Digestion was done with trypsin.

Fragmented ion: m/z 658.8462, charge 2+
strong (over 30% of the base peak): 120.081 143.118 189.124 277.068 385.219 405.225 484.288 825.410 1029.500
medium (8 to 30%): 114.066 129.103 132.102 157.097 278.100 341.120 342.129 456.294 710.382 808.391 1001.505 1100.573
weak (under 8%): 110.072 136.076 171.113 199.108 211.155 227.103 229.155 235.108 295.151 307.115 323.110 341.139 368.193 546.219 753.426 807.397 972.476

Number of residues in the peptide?
Its length is 12 residues.

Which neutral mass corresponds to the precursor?
(m/z − 1.00728) × 2 = 1315.678 Da.

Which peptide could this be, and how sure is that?
RVEVPEDFGVGL (confidence 0.99)

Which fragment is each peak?
F immonium = 120.081, internal GV-CO = 129.103, y1 = 132.102, internal GV = 157.097, y2-H2O = 171.113, y2 = 189.124, internal PE-CO = 199.108, internal PE = 227.103, internal PED = 342.129, b3-NH3 = 368.193, b3 = 385.219, a4 = 456.294, b4 = 484.288, internal PEDFG = 546.219, b6 = 710.382, b7-H2O = 807.397, b7-NH3 = 808.391, b7 = 825.410, b8 = 972.476, a9 = 1001.505, b9 = 1029.500

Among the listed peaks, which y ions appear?
y1 and y2.

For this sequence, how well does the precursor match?
theoretical_mz=658.8459; error=+0.5 ppm.

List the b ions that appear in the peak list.
b3, b4, b6, b7, b8 and b9.

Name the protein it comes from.
Cadherin-1 (Cdh1, Q9R0T4), residues 496 to 507.